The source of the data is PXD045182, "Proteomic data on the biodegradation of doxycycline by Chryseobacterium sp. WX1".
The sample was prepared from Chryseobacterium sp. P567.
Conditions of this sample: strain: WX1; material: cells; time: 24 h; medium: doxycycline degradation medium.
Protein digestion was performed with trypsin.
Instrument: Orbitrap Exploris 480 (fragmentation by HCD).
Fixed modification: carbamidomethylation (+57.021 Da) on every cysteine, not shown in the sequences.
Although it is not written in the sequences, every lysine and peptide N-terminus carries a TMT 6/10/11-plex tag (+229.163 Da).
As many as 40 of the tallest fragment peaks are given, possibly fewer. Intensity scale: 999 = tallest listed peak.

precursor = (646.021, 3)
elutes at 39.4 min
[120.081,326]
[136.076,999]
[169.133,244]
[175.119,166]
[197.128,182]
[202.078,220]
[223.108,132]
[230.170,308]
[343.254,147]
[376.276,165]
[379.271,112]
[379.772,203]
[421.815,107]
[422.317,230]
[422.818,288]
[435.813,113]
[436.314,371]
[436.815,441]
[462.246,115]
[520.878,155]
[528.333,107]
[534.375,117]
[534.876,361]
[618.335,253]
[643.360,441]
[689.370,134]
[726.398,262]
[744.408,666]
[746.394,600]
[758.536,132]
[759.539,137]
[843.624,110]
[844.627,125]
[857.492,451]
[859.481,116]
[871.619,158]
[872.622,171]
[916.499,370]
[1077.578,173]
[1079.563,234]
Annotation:
136.076 Y immonium
175.119 y1
230.170 whole tag
343.254 b1
462.246 y3
528.333 b3
618.335 y5
643.360 b4
689.370 y6
726.398 b5-18
744.408 b5
746.394 y7
857.492 b6
859.481 y8
916.499 y9
1077.578 b8
1079.563 y10
Best match: IANDTIYGLGAGVWTR
Confidence: firm, 99%
Modifications: only the fixed ones
Chemical formula: C85[13C]4H139N22[15N]O25
Monoisotopic mass: 1935.0417 Da
Matched intensity: 55%
Bonds covered: 12 of 15
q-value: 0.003
Neutral mass: 1935.041 Da
Order taken from the database: A2-N3, G12-V13, W14-T15